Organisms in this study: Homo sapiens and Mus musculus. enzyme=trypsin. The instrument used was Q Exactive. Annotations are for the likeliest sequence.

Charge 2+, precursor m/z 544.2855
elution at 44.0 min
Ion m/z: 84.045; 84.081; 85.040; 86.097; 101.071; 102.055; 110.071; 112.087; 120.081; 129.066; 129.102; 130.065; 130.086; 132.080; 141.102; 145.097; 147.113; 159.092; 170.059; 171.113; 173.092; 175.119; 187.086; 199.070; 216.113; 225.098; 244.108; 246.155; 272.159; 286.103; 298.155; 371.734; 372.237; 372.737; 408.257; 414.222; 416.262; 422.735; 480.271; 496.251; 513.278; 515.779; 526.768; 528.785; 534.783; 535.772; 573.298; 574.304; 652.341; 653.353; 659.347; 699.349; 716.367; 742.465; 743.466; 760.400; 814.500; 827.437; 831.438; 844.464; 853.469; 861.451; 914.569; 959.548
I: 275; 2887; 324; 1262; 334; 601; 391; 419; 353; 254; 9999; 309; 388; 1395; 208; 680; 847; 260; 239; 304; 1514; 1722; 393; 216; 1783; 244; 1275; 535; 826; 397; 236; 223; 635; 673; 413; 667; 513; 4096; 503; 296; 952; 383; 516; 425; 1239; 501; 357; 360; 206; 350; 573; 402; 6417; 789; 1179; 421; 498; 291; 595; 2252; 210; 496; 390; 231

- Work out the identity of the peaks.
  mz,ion
716.367,y6
422.735,y7++
84.081,imm K-NH3
844.464,y7
216.113,a2
175.119,y1
244.108,b2
86.097,imm L/I
414.222,y7-NH3++
102.055,imm E
659.347,y5
416.262,y3
535.772,parent-NH3++
112.087,imm R-NH3
515.779,y8++
101.071,imm Q
827.437,y7-NH3
84.045,imm E-H2O
159.092,imm W

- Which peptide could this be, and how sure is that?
  1. GWKGNELQR, very strong

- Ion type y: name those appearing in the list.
  y1, y3, y5, y6, y7 and y8.

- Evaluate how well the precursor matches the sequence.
  Calc. m/z 544.2858, error -0.5 ppm.

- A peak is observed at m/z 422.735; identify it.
  The peak at m/z 422.735 belongs to y7++, i.e. the last 7 residues (KGNELQR), charge 2+.